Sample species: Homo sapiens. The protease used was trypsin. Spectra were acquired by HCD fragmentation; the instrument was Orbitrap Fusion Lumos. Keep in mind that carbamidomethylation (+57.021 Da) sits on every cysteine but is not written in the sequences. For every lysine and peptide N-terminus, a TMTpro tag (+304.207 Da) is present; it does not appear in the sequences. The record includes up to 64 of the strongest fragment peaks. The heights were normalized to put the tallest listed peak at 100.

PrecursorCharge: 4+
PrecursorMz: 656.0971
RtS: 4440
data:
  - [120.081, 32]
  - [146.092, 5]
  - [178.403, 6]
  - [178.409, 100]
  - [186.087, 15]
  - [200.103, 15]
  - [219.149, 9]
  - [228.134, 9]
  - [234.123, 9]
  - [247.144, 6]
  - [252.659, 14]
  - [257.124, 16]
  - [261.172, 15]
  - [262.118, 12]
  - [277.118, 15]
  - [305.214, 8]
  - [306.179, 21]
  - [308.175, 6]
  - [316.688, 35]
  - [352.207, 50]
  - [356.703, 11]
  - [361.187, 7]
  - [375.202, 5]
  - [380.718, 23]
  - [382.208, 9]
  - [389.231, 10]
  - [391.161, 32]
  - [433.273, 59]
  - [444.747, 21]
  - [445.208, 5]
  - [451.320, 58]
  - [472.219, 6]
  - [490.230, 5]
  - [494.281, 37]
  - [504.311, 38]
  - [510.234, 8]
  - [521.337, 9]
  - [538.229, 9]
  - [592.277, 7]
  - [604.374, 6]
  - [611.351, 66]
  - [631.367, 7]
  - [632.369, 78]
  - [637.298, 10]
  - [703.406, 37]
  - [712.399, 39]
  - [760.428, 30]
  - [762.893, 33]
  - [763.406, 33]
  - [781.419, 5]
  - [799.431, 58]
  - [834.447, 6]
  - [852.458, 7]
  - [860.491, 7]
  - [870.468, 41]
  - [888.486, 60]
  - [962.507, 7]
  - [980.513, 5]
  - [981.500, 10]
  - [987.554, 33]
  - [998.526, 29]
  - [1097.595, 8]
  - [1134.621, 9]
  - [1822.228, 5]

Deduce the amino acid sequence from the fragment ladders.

The precursor's neutral mass is 2620.359 Da, given m/z 656.0971 and charge 4+.

Beginning at water plus a proton (19.018), read the y ions from the C-terminus:
y1 451.320: +432.302 = K(+304.21)
y2 611.351: +160.031 = C(+57.02)
y3 712.399: +101.048 = T
y4 799.431: +87.032 = S
y5 870.468: +71.037 = A
y6 998.526: +128.058 = Q
y7 1097.595: +99.069 = V
Between the last y ion and the whole peptide (MH+): 1523.77 = an unread stretch

b ladder, starting at 1.007 for a proton, read from the N-terminus:
b1 433.273: +432.266 = Q with the terminal +304.21
b2 504.311: +71.038 = A
b3 632.369: +128.058 = Q
b4 703.406: +71.037 = A
b5 760.428: +57.022 = G
b6 888.486: +128.058 = Q
b7 987.554: +99.068 = V
b8 1134.621: +147.067 = F

The complement of y 1097.595 lies 390.16 from b 1134.621: an unread stretch

From these steps alone: QAQAGQVF(390.16 Da)VQASTCK.

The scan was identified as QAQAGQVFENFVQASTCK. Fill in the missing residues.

- ENF: calculated 390.154, observed 390.16
The peptide's calculated mass is 2620.356 Da.

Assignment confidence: 99%
What each peak is:
mz,ion
120.08,imm F
186.09,int. GQ
200.10,int. AQ
219.15,int. VF-28
228.13,int. QV
234.12,int. NF-28
247.14,int. VF
257.12,int. QAG
262.12,int. NF
277.12,int. FE
305.21,intact tag
306.18,y2(2+)
356.70,y3(2+)
361.19,int. NFV
375.20,int. QVF
391.16,int. FEN
433.27,b1
451.32,y1
490.23,int. VFEN
504.31,b2
538.23,int. FENF
604.37,a3
611.35,y2
632.37,b3
703.41,b4
712.40,y3
760.43,b5
781.42,y4-18
799.43,y4
852.46,y5-18
860.49,a6
870.47,y5
888.49,b6
980.51,y6-18
981.50,y6-17
987.55,b7
998.53,y6
1097.60,y7
1134.62,b8